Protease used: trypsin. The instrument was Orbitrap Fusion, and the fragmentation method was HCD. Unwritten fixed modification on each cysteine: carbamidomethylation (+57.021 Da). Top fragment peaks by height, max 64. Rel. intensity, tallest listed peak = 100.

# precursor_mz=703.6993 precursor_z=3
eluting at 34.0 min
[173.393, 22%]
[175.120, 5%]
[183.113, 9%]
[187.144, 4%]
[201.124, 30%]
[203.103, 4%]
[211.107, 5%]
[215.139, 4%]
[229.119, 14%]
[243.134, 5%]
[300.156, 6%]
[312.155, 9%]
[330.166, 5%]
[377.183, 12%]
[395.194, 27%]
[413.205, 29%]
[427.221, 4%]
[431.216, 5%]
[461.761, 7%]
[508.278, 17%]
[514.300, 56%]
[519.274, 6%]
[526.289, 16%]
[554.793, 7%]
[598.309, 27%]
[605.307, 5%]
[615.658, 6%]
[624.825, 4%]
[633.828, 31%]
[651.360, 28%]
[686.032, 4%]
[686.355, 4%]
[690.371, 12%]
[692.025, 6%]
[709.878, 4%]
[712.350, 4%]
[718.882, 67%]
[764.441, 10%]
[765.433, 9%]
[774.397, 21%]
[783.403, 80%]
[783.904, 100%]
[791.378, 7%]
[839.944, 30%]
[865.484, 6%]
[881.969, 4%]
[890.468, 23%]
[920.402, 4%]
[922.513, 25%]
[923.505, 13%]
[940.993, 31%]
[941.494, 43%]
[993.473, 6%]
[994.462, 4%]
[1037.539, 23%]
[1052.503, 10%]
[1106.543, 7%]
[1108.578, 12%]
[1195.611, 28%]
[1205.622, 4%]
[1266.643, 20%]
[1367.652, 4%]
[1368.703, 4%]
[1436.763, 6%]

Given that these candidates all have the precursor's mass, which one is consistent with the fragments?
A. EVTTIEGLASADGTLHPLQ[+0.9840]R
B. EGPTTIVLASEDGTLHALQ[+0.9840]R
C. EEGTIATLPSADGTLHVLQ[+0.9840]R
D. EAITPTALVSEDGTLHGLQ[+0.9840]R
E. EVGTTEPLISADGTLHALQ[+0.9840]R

A, EVTTIEGLASADGTLHPLQ[+0.9840]R. Matched b and y ions: 25 for A, 1 for B, 1 for C, 1 for D and 3 for E.

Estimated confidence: 95%
Peak identities:
mz,ion
175.120,y1
514.300,y4
651.360,y5
764.441,y6
865.484,y7
922.513,y8
461.761,y8++
1037.539,y9
519.274,y9++
1108.578,y10
554.793,y10++
1195.611,y11
598.309,y11++
1266.643,y12
633.828,y12++
690.371,y13++
1436.763,y14
718.882,y14++
783.403,y15++
839.944,y16++
890.468,y17++
940.993,y18++
229.119,b2
330.166,b3
431.216,b4
624.825,y12-H2O++
709.878,y14-H2O++
774.397,y15-H2O++
211.107,b2-H2O
312.155,b3-H2O
413.205,b4-H2O
526.289,b5-H2O
712.350,b7-H2O
201.124,a2
187.144,internal TI-CO
203.103,internal TT
215.139,internal TI
243.134,internal IE
300.156,internal IEG
783.904,y15++ iso1
941.494,y18++ iso1